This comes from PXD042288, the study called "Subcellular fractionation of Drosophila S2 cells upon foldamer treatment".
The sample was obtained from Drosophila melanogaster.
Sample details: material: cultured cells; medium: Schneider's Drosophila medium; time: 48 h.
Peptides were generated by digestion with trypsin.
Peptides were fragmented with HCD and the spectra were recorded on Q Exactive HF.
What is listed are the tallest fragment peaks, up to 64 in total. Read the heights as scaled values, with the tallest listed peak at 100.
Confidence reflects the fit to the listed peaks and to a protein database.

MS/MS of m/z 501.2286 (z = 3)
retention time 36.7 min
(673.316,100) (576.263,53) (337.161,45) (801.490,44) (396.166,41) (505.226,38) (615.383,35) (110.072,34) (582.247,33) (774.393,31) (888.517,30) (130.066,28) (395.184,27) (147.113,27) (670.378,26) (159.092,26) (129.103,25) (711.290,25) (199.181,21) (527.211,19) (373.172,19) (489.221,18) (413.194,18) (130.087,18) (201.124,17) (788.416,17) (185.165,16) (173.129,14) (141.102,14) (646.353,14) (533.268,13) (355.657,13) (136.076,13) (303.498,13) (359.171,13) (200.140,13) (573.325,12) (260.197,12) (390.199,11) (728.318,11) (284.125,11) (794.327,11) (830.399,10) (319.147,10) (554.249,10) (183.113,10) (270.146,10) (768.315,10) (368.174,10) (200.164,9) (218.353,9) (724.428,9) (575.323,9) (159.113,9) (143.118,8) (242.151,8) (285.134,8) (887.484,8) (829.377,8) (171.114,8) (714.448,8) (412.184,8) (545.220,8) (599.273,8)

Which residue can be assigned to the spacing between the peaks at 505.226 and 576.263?
The match is alanine (A): gap 71.037, residue mass 71.037.

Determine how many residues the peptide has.
12 amino acid residues.

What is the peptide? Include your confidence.
QFHWETPADQDK
Assignment confidence: high, 99%

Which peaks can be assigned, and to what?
{"110.072": "H immonium", "129.103": "y1-H2O", "130.087": "y1-NH3", "147.113": "y1", "159.092": "W immonium", "270.146": "int TPA", "284.125": "int PAD", "285.134": "int FH", "337.161": "y6(2+)", "355.657": "b5-H2O(2+)", "373.172": "y3-NH3", "390.199": "y3", "395.184": "b3-H2O", "396.166": "b3-NH3", "412.184": "int PADQ", "413.194": "b3", "505.226": "y4", "527.211": "int PADQD", "576.263": "y5", "582.247": "b4-NH3", "599.273": "b4", "673.316": "y6", "711.290": "b5-NH3", "728.318": "b5"}

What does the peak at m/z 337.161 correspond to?
The identity of the m/z 337.161 peak is y6(2+): the last 6 residues (PADQDK), charge 2+.